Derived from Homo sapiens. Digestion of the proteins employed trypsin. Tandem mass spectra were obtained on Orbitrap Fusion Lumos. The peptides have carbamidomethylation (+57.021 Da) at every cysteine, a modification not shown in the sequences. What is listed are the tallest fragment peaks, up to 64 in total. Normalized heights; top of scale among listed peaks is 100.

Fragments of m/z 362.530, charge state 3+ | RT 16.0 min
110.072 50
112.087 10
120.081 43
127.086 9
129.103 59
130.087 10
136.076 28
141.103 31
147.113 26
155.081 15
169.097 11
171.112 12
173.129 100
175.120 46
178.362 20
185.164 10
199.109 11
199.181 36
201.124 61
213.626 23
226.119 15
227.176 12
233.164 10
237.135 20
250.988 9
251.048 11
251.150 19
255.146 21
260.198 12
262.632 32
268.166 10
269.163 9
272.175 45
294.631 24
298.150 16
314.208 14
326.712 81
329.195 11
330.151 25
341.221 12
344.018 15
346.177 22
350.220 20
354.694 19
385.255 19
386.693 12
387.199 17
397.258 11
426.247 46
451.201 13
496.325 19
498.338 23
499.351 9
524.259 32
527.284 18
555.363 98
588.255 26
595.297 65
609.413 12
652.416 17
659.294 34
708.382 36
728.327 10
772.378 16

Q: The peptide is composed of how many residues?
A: 9 amino acid residues.

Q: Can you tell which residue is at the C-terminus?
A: Arginine [R].

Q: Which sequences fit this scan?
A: LSLLAHM[+15.9949]ER [high]

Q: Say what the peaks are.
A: 175.120 y1, 451.201 y3, 588.255 y4, 294.631 y4^2+, 659.294 y5, 330.151 y5^2+, 772.378 y6, 386.693 y6^2+, 201.124 b2, 314.208 b3, 387.199 y3-CH4SO, 524.259 y4-CH4SO, 262.632 y4-CH4SO^2+, 595.297 y5-CH4SO, 298.150 y5-CH4SO^2+, 708.382 y6-CH4SO, 354.694 y6-CH4SO^2+, 173.129 a2, 110.072 imm(H), 112.087 imm(R-NH3)

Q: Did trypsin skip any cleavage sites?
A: Missed cleavages: none.

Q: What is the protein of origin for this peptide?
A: Spermatogenesis-associated protein 45 (SPATA45, Q537H7), residues 78 to 86.

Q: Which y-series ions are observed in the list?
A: y1, y3, y4, y5 and y6.

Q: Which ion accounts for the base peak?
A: That peak, m/z 173.129, is a2: the first 2 residues (LS), charge 1+, minus CO.